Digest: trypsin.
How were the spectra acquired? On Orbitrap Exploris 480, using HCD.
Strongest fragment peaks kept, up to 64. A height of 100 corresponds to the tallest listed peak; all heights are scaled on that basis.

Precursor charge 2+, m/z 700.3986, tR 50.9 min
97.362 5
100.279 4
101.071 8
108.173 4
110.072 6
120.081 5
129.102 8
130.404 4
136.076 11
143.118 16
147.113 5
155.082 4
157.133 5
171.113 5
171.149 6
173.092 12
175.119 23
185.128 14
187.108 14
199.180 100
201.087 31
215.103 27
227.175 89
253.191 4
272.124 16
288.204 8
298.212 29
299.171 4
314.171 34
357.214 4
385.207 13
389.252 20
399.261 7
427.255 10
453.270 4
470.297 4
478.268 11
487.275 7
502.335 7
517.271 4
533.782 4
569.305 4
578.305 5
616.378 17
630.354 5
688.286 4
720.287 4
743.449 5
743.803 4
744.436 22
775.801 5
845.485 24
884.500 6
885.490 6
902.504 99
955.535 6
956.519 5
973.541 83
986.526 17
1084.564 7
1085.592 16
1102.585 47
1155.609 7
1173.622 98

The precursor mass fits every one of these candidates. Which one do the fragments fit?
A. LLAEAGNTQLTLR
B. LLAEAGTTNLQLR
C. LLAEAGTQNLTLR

Candidate C: LLAEAGTQNLTLR.

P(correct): 0.99
Fragment annotation: 101.07 -> immonium Q, 157.13 -> internal LA-CO, 173.09 -> internal AE-CO, 175.12 -> y1+, 185.13 -> internal LA, 199.18 -> a2+, 201.09 -> internal AE, 227.18 -> b2+, 272.12 -> internal AEA, 288.20 -> y2+, 298.21 -> b3+, 314.17 -> internal LAE, 385.21 -> internal LAEA, 389.25 -> y3+, 399.26 -> a4+, 427.26 -> b4+, 478.27 -> y9-H2O++, 487.28 -> y9++, 502.34 -> y4+, 578.31 -> y11-H2O++, 616.38 -> y5+, 744.44 -> y6+, 845.49 -> y7+, 884.50 -> y8-H2O+, 902.50 -> y8+, 955.54 -> y9-H2O+, 956.52 -> y9-NH3+, 973.54 -> y9+, 1084.56 -> y10-H2O+, 1102.59 -> y10+, 1155.61 -> y11-H2O+, 1173.62 -> y11+